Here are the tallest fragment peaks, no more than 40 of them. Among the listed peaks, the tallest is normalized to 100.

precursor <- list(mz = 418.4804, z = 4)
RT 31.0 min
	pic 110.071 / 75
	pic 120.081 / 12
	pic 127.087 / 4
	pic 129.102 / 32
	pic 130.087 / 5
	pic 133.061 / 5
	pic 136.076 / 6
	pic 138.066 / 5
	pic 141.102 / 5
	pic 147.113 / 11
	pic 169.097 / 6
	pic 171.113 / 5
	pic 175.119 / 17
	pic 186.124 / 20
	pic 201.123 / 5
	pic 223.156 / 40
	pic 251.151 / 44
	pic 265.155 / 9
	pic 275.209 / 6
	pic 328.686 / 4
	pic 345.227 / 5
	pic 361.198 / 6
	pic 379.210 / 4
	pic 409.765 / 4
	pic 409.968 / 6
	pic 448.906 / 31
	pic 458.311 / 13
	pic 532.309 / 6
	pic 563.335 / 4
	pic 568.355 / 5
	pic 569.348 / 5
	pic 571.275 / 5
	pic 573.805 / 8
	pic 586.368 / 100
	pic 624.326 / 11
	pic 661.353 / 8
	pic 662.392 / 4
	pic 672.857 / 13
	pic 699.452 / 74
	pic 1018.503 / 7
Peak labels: 147.11 [y1 +K], 275.21 [y2 +K], 532.31 [y4 +QE], 661.35 [y5 +E], 1018.50 [y8 +EDI], 573.81 [y9²⁺ +K], 624.33 [y10²⁺ +T], 672.86 [y11²⁺ +P], 448.91 [y11³⁺], 129.10 [y1-H2O], 130.09 [y1-NH3], 379.21 [y6-NH3²⁺], 186.12 [a2], 571.28 [internal-PTKED]
Best candidate: NVLPTKEDIEQEKK
P(correct): 0.99
Modified residues: none | Formula: C72H123N19O26 | Calculated monoisotopic mass: 1669.8887 Da | Intensity explained: 26% | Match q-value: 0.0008 | Observed mass: 1669.892 Da
Likely interfering peptide: HLQLAVR (2+, m/z 418.76): 175.12 [y1], 251.15 [b2], 345.23 [y3], 458.31 [y4], 563.34 [b5], 586.37 [y5], 699.45 [y6]

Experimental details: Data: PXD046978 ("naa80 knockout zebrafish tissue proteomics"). Sample organism: Danio rerio. Recorded for this sample: material: gut; genotype: wild type. Protease for the digest: trypsin. Instrument: Orbitrap Exploris 480 (fragmentation by HCD).